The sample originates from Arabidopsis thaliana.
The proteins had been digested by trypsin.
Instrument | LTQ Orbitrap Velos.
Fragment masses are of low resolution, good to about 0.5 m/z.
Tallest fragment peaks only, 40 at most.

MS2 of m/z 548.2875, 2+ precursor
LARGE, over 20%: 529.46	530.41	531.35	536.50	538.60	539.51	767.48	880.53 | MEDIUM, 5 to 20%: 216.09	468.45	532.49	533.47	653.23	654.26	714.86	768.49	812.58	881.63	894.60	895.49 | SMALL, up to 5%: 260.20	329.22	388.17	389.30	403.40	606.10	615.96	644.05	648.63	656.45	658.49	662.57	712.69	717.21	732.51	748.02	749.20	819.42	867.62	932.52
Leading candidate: TNLNTYEIK (99%)
Modified residues: none
Calculated mass: 1094.5608 Da
Precursor error: -0.3 ppm
Explained intensity: 37%
Bonds covered: 5 of 8
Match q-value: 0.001
Neutral mass: 1094.560 Da
Order not shown by the fragments: T1-N2, T5-Y6, I8-K9
Annotation: 260.20 (y2) | 389.30 (y3) | 653.23 (y5) | 767.48 (y6) | 880.53 (y7) | 216.09 (b2) | 329.22 (b3) | 819.42 (b7-NH3) | 932.52 (b8-NH3) | 539.51 (prec-H2O++) | 654.26 (y5 M+1) | 768.49 (y6 M+1) | 881.63 (y7 M+1)